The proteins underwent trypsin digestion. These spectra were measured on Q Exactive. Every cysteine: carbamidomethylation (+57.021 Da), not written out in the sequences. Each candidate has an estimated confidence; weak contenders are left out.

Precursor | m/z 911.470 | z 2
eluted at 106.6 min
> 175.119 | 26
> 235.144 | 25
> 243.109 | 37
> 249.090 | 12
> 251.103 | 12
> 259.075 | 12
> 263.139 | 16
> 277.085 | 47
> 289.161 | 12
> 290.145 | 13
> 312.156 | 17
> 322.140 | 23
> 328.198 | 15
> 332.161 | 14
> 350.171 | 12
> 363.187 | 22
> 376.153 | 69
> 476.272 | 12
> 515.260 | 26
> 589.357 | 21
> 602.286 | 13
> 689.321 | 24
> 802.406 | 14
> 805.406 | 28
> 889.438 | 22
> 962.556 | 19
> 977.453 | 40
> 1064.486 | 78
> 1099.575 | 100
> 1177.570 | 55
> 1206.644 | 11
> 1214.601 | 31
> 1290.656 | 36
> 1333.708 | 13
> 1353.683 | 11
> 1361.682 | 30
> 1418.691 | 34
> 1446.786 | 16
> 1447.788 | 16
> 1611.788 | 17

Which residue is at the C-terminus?
Lysine, K.

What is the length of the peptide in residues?
The peptide has 15 residues.

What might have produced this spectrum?
* M[Oxidation]EVLQENPYILITDK - almost certain, 99%

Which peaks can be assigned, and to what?
ion	m/z
b3+	376.153
b2+	277.085
y3+	363.187
y5+	589.357
y8+	962.556
b3-CH4SO+	312.156
y12+ isotope	1447.788
y12+	1446.786
y11+	1333.708
y4+	476.272
a2+	249.090
b2-H2O+	259.075

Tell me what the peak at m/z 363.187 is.
The peak at m/z 363.187 is assigned to y3+, which represents the last 3 residues (TDK), charge 1+.

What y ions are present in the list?
y3, y4, y5, y8, y11 and y12.